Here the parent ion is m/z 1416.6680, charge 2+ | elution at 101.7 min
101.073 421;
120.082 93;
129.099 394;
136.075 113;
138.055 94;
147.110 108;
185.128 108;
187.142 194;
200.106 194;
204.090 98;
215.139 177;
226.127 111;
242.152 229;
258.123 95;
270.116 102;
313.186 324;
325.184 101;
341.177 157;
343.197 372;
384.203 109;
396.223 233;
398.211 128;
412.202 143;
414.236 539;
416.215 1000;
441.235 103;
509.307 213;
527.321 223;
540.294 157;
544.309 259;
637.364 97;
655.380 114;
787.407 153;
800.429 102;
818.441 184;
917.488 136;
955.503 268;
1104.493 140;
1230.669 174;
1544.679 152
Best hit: TLQALQYVQENPDEVC(+45.99)PAGWKPGDK
P(correct): 99%
Modified residues: methylthio (MMTS) blocking on C16
Elemental formula: C124H190N32O40S2
Monoisotopic mass: 2831.3259 Da
Bonds covered: 13 of 24
Neutral mass: 2831.321 Da
Fragment ions:
* 416.215 = y4
* 414.236 = b4
* 343.197 = b3
* 313.186 = internal LQA
* 955.503 = y9
* 544.309 = y5
* 396.223 = b4-H2O
* 242.152 = internal LQ
* 527.321 = b5
* 509.307 = b5-H2O
* 187.142 = a2
* 818.441 = b7
* 215.139 = b2
* 540.294 = internal PAGWK
* 787.407 = y7
* 1544.679 = y14
* 1104.493 = y10
* 398.211 = y4-H2O
* 655.380 = b6
* 136.075 = imm Y
* 147.110 = y1
* 185.128 = internal AL
* 800.429 = b7-H2O
* 325.184 = b3-H2O
* 637.364 = b6-H2O

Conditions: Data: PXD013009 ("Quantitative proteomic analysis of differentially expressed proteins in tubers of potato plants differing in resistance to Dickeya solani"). Organism: Solanum tuberosum. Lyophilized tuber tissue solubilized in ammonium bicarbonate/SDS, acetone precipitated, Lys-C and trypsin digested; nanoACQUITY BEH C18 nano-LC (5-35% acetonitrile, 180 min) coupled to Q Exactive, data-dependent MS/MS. Sample details: material: tuber tissue. Proteolysis was carried out with trypsin. Note that the instrument was Q Exactive.